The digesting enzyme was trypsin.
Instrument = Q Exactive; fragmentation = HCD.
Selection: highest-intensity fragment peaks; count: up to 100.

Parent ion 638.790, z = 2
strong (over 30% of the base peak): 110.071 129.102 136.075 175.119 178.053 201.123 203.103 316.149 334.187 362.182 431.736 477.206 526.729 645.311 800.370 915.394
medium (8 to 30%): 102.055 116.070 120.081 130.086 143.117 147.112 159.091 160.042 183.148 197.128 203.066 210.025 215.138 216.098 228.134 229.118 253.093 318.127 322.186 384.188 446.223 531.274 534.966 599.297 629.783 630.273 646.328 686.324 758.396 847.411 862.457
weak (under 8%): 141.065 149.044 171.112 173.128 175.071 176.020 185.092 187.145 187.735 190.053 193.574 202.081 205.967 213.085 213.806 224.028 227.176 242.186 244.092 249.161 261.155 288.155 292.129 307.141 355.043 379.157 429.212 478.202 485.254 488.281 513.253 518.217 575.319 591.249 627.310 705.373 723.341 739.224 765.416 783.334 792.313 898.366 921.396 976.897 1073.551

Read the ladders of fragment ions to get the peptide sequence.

For the precursor at m/z 638.790 in charge state 2+, the neutral mass is 1275.565 Da.

y series from the C-terminal end, starting value H2O + H+ (19.018):
y1 175.119: +156.101 = R
y2 322.186: +147.067 = F
y3 485.254: +163.068 = Y
y4 599.297: +114.043 = N
y5 686.324: +87.027 = S
y6 800.370: +114.046 = N
y7 915.394: +115.024 = D
End of the y ladder to MH+: 361.18 = unidentified residues

The b-ion series, read from the N-terminus, with a start of 1.007 (one proton):
b(n) 362.182: +361.175 = unidentified residues
b(n) 477.206: +115.024 = D
b(n) 591.249: +114.043 = N
b(n) 792.313: +201.064 = possibly N + S (order not shown)
Delta (MH+ - H2O - last b): 466.25 = unidentified residues

Result: [361.175 Da]DNSNYFR, incomplete where a mass is shown.

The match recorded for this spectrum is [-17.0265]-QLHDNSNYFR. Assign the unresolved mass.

[-17.0265]-QLH weighs 361.175, for the gap of 361.175.
Calculated mass 1275.563 Da; observed 1275.565 Da.

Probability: 99%
Assignments:
| m/z | ion |
|---|---|
| 110.07 | imm(H) |
| 120.08 | imm(F) |
| 136.08 | imm(Y) |
| 175.12 | y1 |
| 197.13 | a2 |
| 202.08 | internal NS |
| 253.09 | internal HD |
| 322.19 | y2 |
| 334.19 | a3 |
| 362.18 | b3 |
| 477.21 | b4 |
| 478.20 | b8++ |
| 485.25 | y3 |
| 518.22 | y8-NH3++ |
| 526.73 | y8++ |
| 591.25 | b5 |
| 599.30 | y4 |
| 629.78 | precursor-H2O++ |
| 630.27 | precursor-NH3++ |
| 686.32 | y5 |
| 783.33 | y6-NH3 |
| 792.31 | b7 |
| 800.37 | y6 |
| 898.37 | y7-NH3 |
| 915.39 | y7 |